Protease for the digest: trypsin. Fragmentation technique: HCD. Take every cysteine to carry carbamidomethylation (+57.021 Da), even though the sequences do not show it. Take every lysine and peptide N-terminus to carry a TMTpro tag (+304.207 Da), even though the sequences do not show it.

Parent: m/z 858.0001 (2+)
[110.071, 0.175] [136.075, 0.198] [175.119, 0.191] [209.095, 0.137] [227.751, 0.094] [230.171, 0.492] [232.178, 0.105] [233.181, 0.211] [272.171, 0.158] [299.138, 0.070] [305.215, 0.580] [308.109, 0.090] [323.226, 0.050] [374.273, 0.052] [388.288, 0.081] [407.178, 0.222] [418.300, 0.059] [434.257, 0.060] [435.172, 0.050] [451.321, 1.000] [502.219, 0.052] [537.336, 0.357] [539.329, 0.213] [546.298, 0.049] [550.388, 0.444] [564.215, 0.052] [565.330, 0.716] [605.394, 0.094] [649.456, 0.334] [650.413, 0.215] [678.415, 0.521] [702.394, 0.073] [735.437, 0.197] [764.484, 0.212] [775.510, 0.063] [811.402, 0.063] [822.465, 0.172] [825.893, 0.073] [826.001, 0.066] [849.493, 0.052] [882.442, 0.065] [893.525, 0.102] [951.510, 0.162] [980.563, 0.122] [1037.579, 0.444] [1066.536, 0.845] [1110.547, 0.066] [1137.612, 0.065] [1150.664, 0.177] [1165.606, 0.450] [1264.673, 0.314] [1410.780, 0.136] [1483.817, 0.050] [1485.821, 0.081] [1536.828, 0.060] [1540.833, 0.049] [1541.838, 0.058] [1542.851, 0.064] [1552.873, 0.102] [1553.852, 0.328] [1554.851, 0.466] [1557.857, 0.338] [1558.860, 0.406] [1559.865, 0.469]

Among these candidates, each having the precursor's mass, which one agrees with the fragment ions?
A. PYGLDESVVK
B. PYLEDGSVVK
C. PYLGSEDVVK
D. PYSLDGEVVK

PYLGSEDVVK, candidate C. Totals of matched b and y ions: 10 for A, 10 for B, 16 for C and 8 for D.

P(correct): 99%
Ions assigned:
y1: 451.32
y2: 550.39
y3: 649.46
y4: 764.48
y5: 893.53
y6: 980.56
y7: 1037.58
y8: 1150.66
b2: 565.33
b3: 678.42
b4: 735.44
b5: 822.47
b6: 951.51
b7: 1066.54
b8: 1165.61
b9: 1264.67
a1: 374.27
a2: 537.34
a8: 1137.61
immonium Y: 136.08
whole tag: 305.22